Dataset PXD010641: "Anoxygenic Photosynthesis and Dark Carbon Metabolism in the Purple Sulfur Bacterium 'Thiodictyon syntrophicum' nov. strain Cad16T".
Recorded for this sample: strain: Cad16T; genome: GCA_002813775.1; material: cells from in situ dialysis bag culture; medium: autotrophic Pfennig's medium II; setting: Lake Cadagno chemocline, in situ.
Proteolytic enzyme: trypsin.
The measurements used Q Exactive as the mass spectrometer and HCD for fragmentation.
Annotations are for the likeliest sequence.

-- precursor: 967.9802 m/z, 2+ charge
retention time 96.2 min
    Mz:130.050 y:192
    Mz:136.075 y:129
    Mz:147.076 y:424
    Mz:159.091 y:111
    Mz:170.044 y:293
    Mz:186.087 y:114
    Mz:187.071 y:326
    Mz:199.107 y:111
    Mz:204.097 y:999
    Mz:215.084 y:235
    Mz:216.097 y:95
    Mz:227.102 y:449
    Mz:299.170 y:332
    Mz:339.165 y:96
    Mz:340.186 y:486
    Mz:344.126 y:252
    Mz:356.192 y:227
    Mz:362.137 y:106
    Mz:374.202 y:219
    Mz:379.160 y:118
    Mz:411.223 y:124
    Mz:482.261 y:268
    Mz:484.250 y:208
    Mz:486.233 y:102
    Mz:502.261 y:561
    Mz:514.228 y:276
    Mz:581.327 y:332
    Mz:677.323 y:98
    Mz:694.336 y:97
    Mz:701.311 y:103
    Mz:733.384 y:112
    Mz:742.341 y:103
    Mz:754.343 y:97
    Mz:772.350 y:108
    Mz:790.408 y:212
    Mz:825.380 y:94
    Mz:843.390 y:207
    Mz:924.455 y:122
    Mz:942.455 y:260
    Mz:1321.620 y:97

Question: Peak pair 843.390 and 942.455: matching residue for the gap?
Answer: Difference 99.065, in line with valine (V) (residue mass 99.068).

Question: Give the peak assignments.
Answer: 147.076 y1 | 204.097 y2 | 374.202 y4 | 502.261 y5 | 362.137 b3 | 701.311 b6 | 772.350 b7 | 843.390 b8 | 942.455 b9 | 130.050 y1-NH3 | 186.087 y2-H2O | 187.071 y2-NH3 | 299.170 y3-H2O | 356.192 y4-H2O | 215.084 b2-H2O | 344.126 b3-H2O | 754.343 b7-H2O | 825.380 b8-H2O | 199.107 internal-EP-CO | 216.097 internal-SQ | 227.102 internal-EP | 340.186 internal-PEI | 379.160 internal-SQY | 411.223 internal-PEIA | 482.261 internal-PEIAA | 581.327 internal-PEIAAV | 136.075 imm. Y

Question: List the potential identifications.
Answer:
- MTEPEIAAVSQYIQGLGQ [99%]

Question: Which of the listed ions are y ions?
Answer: y1, y2, y4 and y5.

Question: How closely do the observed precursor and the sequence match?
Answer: Calculation gives m/z 967.9800, hence an error of +0.2 ppm.